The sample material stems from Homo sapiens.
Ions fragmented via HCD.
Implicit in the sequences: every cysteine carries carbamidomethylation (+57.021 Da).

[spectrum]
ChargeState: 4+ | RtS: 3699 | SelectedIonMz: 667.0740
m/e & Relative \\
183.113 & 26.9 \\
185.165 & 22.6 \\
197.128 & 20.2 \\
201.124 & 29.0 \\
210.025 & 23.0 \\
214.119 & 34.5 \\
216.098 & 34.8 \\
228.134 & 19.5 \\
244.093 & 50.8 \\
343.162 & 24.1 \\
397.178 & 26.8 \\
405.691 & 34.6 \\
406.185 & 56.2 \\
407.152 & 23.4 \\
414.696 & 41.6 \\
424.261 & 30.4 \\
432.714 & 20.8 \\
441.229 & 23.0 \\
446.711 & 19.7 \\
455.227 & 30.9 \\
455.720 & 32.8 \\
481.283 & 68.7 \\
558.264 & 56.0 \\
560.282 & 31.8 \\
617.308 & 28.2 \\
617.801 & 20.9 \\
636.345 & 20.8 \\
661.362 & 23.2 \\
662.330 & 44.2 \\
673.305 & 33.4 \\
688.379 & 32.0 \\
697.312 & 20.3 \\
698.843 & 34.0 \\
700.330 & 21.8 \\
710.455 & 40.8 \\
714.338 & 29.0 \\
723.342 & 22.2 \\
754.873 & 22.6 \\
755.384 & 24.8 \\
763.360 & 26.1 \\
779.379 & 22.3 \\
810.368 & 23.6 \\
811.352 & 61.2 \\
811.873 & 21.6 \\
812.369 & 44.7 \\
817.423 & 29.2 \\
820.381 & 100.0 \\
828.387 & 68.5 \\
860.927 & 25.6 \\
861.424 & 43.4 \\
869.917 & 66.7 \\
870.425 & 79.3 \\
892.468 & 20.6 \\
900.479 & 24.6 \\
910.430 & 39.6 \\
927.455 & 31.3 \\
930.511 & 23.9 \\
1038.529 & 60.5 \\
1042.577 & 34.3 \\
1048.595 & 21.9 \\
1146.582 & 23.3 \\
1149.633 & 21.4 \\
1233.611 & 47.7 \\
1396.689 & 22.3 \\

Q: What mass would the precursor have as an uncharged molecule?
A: 2664.267 Da [(m/z − 1.00728) × 4].

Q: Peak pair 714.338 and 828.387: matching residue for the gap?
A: The gap equals 114.049 and corresponds to asparagine (N), which has a residue mass of 114.043.

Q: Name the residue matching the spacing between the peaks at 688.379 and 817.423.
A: The spacing comes out at 129.044. That corresponds to glutamate (E), residue mass 129.043.

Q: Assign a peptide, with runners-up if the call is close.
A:
1. QVKDNENVVNEYSSELEKHQLY: 0.99

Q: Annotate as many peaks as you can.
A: 560.28 = y4; 688.38 = y5; 817.42 = y6; 930.51 = y7; 1146.58 = y9; 1233.61 = y10; 617.31 = y10²⁺; 1396.69 = y11; 698.84 = y11²⁺; 763.36 = y12²⁺; 820.38 = y13²⁺; 869.92 = y14²⁺; 228.13 = b2; 714.34 = b6; 828.39 = b7; 414.70 = b7²⁺; 927.46 = b8; 811.87 = y13-NH3²⁺; 697.31 = b6-NH3; 810.37 = b7-H2O; 811.35 = b7-NH3; 405.69 = b7-H2O²⁺; 406.19 = b7-NH3²⁺; 910.43 = b8-NH3; 455.23 = b8-H2O²⁺; 455.72 = b8-NH3²⁺; 214.12 = int(NV); 216.10 = int(NE-CO); 244.09 = int(NE); 343.16 = int(ENV); 870.43 = y14²⁺ 13C

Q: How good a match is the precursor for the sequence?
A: Computed m/z 667.0740, giving +0.1 ppm error.

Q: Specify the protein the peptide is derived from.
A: Fibrinogen beta chain (FGB, P02675), residues 161 to 182.

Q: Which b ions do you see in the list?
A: b2, b6, b7 and b8.